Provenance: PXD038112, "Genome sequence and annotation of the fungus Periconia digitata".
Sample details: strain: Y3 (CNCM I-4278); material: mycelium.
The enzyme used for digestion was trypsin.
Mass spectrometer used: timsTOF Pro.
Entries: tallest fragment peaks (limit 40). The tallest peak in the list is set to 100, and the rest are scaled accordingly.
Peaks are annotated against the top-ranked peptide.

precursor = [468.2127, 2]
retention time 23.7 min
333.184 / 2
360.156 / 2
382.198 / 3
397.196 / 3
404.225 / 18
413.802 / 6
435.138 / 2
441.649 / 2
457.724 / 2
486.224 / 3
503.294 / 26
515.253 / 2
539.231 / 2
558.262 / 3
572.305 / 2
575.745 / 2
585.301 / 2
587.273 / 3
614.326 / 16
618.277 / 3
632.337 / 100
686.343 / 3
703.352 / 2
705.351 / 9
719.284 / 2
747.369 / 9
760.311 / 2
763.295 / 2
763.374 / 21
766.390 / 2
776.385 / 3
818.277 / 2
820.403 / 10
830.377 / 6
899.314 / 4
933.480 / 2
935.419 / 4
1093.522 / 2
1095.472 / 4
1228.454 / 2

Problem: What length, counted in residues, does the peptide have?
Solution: Residues: 8.

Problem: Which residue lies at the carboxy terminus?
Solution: K, lysine.

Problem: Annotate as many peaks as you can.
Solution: {"internal MEV": 360.156, "y6^2": 382.198, "y3": 404.225, "y4": 503.294, "y5-H2O": 614.326, "y5": 632.337, "y6": 763.374, "y7": 820.403, "precursor": 935.419}

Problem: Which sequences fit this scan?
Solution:
1. DGMEVWAK: 99%

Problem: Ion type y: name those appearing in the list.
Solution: y3, y4, y5, y6 and y7.

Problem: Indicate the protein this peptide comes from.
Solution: Uncharacterized protein (PDIGIT_LOCUS2303, A0A9W4XEZ2), residues 904 to 911.

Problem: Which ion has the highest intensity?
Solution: m/z 632.337 is labelled y5, which refers to the last 5 residues (EVWAK), charge 1+.